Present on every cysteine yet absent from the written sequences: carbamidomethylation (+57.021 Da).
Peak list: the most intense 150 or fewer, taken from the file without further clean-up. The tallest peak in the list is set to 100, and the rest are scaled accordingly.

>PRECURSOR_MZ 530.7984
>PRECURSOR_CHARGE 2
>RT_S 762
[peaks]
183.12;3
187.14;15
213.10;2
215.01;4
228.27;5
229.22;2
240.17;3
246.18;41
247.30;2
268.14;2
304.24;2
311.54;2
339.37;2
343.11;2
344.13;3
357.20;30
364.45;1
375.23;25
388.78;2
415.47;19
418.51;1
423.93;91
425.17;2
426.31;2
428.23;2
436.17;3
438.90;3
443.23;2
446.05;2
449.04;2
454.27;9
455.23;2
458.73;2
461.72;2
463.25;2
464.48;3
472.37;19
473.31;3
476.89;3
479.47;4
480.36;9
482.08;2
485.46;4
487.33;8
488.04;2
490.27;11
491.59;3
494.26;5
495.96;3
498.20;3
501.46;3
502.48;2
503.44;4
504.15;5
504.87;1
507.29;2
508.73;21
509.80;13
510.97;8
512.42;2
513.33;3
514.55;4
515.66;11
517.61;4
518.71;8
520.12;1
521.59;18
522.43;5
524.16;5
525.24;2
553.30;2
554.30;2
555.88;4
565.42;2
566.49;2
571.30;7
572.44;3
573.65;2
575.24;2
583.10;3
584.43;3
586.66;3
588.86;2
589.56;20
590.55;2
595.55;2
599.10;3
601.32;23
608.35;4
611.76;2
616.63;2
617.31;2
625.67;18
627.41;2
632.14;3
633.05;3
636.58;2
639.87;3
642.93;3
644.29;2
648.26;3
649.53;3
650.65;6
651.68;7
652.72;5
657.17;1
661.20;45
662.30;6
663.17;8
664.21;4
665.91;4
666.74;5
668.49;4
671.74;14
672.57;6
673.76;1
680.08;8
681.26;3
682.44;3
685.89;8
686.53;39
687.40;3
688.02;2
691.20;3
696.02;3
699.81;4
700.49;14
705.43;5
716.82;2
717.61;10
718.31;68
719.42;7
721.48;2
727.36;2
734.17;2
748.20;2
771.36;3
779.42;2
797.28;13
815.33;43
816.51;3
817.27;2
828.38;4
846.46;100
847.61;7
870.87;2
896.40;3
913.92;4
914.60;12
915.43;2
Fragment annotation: 246.18 y2 +VK, 375.23 y3 +E, 490.27 y4 +D, 589.56 y5 +V, 718.31 y6 +E, 846.46 y7 +K, 423.93 y7++, 480.36 y8++ +L, 472.37 b4, 686.53 b6 +VD, 815.33 b7 +E, 914.60 b8 +V, 357.20 y3-H2O, 454.27 b4-H2O, 797.28 b7-H2O, 187.14 a2, 590.55 y5 isotope, 687.40 b6 isotope, 719.42 y6 isotope, 816.51 b7 isotope, 847.61 y7 isotope, 915.43 b8 isotope
Matches:
* TLKEVDEVK [99%]
Modifications: none; Calculated monoisotopic mass: 1059.5812 Da; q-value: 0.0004; Taxon: Acetobacterium wieringae; Measured neutral mass: 1059.582 Da; Cleavage: one end was not made by the enzyme; Residues the ladder does not order: none

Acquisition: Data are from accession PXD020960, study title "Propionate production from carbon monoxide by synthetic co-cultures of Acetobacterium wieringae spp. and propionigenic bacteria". Species listed for the study: Acetobacterium wieringae and Anaerotignum neopropionicum DSM 3847. Conditions of this sample: strain: Acetobacterium wieringae strain JM + Anaerotignum neopropionicum DSM 3847; material: cell pellet; treatment: carbon monoxide with 20 mM acetate; medium: basal medium with 1 mM formate, 0.1 g/L yeast extract, 20 mM acetate, CO/N2/CO2 (50:30:20) headspace; time: day 4; extract: SDS lysate, in-gel trypsin digest; fraction: gel slice 2. The protein sample was treated with trypsin for digestion. Note that the data were acquired on LTQ Orbitrap with CID fragmentation. Expect fragment mass errors of up to 0.5 m/z.